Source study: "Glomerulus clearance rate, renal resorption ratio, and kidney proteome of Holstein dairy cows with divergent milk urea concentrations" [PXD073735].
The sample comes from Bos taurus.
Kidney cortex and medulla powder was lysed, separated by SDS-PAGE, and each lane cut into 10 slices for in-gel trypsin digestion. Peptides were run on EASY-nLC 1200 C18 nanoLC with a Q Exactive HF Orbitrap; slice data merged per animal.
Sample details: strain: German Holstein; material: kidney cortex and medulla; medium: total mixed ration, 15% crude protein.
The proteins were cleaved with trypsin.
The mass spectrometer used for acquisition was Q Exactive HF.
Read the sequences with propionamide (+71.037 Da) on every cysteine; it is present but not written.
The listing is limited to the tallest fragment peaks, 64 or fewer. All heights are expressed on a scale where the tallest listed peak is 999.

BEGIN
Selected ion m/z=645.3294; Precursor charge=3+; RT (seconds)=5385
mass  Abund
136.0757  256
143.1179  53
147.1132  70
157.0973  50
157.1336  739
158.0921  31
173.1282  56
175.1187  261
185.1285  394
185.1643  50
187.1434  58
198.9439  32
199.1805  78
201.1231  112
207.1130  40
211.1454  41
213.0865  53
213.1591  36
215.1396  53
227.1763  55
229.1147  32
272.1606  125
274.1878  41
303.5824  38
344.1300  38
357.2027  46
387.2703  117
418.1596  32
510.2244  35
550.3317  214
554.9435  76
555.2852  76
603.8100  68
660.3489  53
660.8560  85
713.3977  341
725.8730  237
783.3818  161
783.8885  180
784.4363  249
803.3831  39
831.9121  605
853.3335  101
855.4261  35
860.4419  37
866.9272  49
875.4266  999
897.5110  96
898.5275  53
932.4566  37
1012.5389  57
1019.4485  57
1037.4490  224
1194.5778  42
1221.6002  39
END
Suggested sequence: ALSPDMLATDLAYYLVR with a sodium ion in place of a proton (+21.982 Da); the site is not settled
Confidence in the match: 90%
Neutral mass: 1932.966 Da
Interpreted peaks: 175.1187 is y1, 274.1878 is y2, 387.2703 is y3, 550.3317 is y4, 713.3977 is y5, 357.2027 is y5 2+, 784.4363 is y6, 897.5110 is y7, 603.8100 is y10 2+, 660.3489 is y11 2+, 725.8730 is y12 2+, 783.3818 is y13 2+, 831.9121 is y14 2+, 554.9435 is y14 3+, 875.4266 is y15 2+, 185.1285 is b2, 272.1606 is b3, 1037.4490 is b10, 158.0921 is y1-NH3, 1019.4485 is b10-H2O, 157.1336 is a2, 173.1282 is internal LS-CO, 185.1643 is internal LV-CO, 201.1231 is internal LS, 213.0865 is internal PD, 213.1591 is internal LV, 344.1300 is internal PDM, 136.0757 is imm Y, 783.8885 is y13 2+ M+1